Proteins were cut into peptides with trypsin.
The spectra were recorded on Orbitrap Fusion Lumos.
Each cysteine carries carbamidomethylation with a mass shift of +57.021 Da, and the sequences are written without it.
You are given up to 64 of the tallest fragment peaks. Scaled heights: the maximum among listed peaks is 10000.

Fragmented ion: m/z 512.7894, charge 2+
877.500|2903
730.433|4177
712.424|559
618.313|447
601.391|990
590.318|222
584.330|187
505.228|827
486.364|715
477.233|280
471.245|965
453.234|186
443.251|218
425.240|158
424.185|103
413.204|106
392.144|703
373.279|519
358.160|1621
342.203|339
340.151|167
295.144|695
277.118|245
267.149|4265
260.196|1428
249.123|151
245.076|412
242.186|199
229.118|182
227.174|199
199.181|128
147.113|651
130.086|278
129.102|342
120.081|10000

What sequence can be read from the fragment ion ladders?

At charge 2+, a precursor m/z of 512.7894 gives a neutral mass of 1023.564 Da.

y ladder (C-terminus first), start = water + proton (19.018):
y1 147.113: +128.095 = K
y2 260.196: +113.083 = L/I
y3 373.279: +113.083 = L/I
y4 486.364: +113.085 = L/I
y5 601.391: +115.027 = D
y6 730.433: +129.042 = E
y7 877.500: +147.067 = F
From the final y ion to the full peptide (MH+): 147.07 = F

Starting from a proton (1.007), the b series reads from the N-terminus:
b2 295.144: +294.137 = perhaps F + F
b3 424.185: +129.041 = E

The matching sequence is FFEDLILK, which has a calculated mass of 1023.564 Da. The masses do not tell L from I, so that choice is not read from the ladders.

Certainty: 0.99
Peak annotations: imm F = 120.081 | y(1)-H2O = 129.102 | y(1)-NH3 = 130.086 | y(1) = 147.113 | internal LI-CO = 199.181 | internal LI = 227.174 | internal DL = 229.118 | y(2)-H2O = 242.186 | internal ED = 245.076 | internal FE-CO = 249.123 | y(2) = 260.196 | a(2) = 267.149 | internal FE = 277.118 | b(2) = 295.144 | internal EDL-H2O = 340.151 | internal DLI = 342.203 | internal EDL = 358.160 | y(3) = 373.279 | internal FED = 392.144 | b(3) = 424.185 | internal EDLI = 471.245 | y(4) = 486.364 | internal FEDL = 505.228 | y(5) = 601.391 | y(6)-H2O = 712.424 | y(6) = 730.433 | y(7) = 877.500